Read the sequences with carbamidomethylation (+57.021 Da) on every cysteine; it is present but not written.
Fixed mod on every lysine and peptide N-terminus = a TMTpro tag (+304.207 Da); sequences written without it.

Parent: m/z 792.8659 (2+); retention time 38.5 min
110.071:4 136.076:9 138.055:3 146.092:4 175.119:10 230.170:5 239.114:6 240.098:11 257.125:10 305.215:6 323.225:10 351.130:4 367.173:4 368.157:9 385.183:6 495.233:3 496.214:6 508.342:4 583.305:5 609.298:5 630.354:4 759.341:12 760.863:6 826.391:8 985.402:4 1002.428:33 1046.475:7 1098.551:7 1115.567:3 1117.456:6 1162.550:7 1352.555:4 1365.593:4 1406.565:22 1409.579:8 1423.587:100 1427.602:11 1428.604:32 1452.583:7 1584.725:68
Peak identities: p (1584.73), y8 (1002.43), y6 (759.34), y1 (175.12), immonium Y (136.08), b4 (826.39), b6 (1046.48), y9 (1117.46), tag ion (305.22), b2 (583.31), y8-NH3 (985.40)
Assignment: YDNEYGYSNR
Conf.: very strong, 99%
Mods: only the fixed ones | Calculated monoisotopic mass: 1583.7177 Da | Mass error: -0.3 ppm | Bond coverage: 5 of 9 | Measured neutral mass: 1583.717 Da | Residues the ladder does not order: N3-E4, Y5-G6, Y7-N9

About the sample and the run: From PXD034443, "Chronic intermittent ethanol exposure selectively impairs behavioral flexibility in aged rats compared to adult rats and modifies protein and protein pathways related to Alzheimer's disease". organism=Rattus norvegicus. Experimental condition: material: hippocampus; time: young adult (8 weeks old at start); tmt mix: ethanol gavage and water gavage rats; fraction: 12. The proteins were cleaved with trypsin. Tandem mass spectra were obtained on Q Exactive HF.